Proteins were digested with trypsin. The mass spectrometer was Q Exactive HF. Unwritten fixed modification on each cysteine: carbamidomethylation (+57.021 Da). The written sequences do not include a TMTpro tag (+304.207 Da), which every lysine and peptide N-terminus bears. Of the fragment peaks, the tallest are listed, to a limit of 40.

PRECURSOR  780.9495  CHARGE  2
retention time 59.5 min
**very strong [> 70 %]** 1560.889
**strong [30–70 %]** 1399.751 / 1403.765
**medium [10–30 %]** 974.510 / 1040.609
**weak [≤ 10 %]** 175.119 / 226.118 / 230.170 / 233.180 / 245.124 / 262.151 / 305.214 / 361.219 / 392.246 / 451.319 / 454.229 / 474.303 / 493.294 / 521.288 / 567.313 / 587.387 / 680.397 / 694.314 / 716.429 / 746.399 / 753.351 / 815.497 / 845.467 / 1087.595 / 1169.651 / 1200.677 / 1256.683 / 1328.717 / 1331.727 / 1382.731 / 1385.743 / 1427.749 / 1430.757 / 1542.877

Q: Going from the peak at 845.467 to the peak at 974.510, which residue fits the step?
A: Difference 129.043, in line with glutamate (E) (residue mass 129.043).

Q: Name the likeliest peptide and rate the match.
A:
1) SEPQVEIIVSR (prob. 0.99)

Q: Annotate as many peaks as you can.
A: y1 175.119; y2 262.151; y3 361.219; y4 474.303; y5 587.387; y6 716.429; y7 815.497; y9 1040.609; y10 1169.651; b1 392.246; b2 521.288; b4 746.399; b5 845.467; b6 974.510; b7 1087.595; b8 1200.677; y2-NH3 245.124; a2 493.294; prec 1560.889; internal-EPQV 454.229; internal-PQVEI 567.313; internal-PQVEII 680.397; tag ion 305.214

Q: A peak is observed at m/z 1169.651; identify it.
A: m/z 1169.651 is labelled y10, which refers to the last 10 residues (EPQVEIIVSR), charge 1+.